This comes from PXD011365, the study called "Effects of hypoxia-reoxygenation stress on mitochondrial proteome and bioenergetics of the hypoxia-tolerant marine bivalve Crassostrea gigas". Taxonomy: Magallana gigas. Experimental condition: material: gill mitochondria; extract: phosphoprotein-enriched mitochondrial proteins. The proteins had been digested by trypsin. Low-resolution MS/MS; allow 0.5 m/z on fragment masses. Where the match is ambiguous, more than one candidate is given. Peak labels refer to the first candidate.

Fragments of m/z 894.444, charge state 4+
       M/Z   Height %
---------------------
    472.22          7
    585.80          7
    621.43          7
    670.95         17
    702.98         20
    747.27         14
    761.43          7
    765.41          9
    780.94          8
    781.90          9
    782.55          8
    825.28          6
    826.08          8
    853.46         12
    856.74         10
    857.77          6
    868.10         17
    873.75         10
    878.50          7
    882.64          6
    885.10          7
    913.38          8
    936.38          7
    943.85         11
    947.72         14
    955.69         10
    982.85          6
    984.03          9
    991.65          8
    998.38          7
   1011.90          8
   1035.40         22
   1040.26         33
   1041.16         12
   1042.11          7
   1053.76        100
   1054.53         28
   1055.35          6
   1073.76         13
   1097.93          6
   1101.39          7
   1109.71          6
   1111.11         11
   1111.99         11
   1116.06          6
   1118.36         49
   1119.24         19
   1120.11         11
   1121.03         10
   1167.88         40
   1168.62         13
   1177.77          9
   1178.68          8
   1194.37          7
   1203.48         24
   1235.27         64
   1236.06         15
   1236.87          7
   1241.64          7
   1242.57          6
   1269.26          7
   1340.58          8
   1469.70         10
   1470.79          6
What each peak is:
- y6+, 747.27
- y16++, 955.69
- y18++, 1053.76
- y19++, 1118.36
- y20++, 1167.88
- y21++, 1203.48
- y27+++, 1035.40
- y28+++, 1073.76
- b4+, 472.22
- b11+, 1241.64
- b12+, 1340.58
- b13+, 1469.70
- b11+ M+1, 1242.57
- b13+ M+1, 1470.79
Best match: NELDPETLEEAVEPVLFEDKPTGQFIINMEK (90%)
Modified residues: none
Formula: C159H248N36O55S
Theoretical neutral mass: 3573.7436 Da
Observed mass: 3573.747 Da
Residues the ladder does not order: N1-L3, P5-E10, P14-V15, L16-F25, I26-K31